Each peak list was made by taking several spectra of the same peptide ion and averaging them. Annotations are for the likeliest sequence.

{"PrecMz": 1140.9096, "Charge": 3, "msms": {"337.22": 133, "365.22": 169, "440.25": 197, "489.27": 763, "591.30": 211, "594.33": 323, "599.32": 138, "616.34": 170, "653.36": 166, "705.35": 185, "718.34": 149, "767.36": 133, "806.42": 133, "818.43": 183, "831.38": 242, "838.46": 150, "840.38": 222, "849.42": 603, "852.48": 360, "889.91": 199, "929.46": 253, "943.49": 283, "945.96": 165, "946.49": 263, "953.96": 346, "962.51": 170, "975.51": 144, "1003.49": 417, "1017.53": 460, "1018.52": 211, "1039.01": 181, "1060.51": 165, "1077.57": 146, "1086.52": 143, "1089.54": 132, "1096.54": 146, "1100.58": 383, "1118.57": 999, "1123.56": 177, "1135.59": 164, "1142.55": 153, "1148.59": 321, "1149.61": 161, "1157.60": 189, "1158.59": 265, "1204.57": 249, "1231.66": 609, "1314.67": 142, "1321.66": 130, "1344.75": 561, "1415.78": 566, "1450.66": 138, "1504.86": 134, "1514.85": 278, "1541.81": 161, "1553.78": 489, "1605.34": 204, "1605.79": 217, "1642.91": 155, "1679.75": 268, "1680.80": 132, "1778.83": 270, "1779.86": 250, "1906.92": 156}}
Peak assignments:
y5+ 591.30
y11++ 616.34
y6+ 705.35
b15-NH3++ 767.36
y7+ 818.43
b16-H2O++ 831.38
b16++ 840.38
b17++ 889.91
y8-NH3+ 929.46
y8+ 946.49
b18++ 953.96
b9+ 975.51
b19++ 1003.49
y9+ 1017.53
y9+ M+1 1018.52
b20++ 1039.01
b21-H2O++ 1086.52
b10+ 1089.54
y10-H2O+ 1100.58
y10+ 1118.57
y22-H2O++ 1157.60
b11+ 1204.57
y11+ 1231.66
y12+ 1344.75
y13+ 1415.78
y14+ 1514.85
y15+ 1642.91
b16+ 1679.75
b17+ 1778.83
b17+ M+1 1779.86
b18+ 1906.92
Best match: IVSEFGRDANDTGSTEVQVALLTAQINHLQGH
Match probability: 0.90
Modifications: none
Calculated mass: 3419.7070 Da
Backbone bonds with an ion: 15 of 31

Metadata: Organism(s): Escherichia coli. Spectra were acquired by HCD fragmentation.